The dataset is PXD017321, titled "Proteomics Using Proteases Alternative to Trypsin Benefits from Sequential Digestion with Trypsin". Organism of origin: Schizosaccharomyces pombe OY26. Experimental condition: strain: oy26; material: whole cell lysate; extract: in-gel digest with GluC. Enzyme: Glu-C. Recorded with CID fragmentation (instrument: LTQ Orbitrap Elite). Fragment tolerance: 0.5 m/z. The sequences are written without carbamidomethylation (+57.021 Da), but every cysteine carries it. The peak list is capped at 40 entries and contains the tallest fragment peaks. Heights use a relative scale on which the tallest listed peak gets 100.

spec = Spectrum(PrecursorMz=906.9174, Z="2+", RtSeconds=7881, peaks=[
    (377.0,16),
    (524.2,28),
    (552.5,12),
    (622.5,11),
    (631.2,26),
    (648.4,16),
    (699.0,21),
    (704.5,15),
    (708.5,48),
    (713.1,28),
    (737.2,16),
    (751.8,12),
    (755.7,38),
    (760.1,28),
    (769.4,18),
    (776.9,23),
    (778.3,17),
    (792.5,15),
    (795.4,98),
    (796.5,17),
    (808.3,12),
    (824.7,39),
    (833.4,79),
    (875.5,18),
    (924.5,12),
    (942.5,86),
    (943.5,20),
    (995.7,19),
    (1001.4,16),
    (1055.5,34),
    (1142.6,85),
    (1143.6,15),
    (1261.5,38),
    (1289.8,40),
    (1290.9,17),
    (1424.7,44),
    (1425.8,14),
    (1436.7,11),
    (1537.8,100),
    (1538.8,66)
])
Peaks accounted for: y4 552.5 | y5 708.5 | y6 795.4 | y7 942.5 | y8 1055.5 | y9 1142.6 | y10 1289.8 | y11 1436.7 | b3 377.0 | b4 524.2 | b10 1261.5 | b11 1424.7 | b11++ 713.1 | b12 1537.8 | b12++ 769.4 | y6-NH3 778.3 | y7-H2O 924.5 | b8-NH3 1001.4 | y13-H2O++ or b13-H2O++ 824.7 | y13++ or b13++ 833.4 | y6 isotope 796.5 | y7 isotope 943.5 | y9 isotope 1143.6 | y10 isotope 1290.9 | b11 isotope 1425.8 | b12 isotope 1538.8
Putative peptide: M(+15.99)DNFFSLFSRYLQE, firm
Formula: C83H117N19O25S | Calculated monoisotopic mass: 1811.8189 Da | Bond coverage: 10 of 13 | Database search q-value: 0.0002 | Protein match: Probable UTP--glucose-1-phosphate uridylyltransferase (fyu1, P78811) | Protein positions: 57-70 | Order not fixed by the main ion series: M1-N3, Q13-E14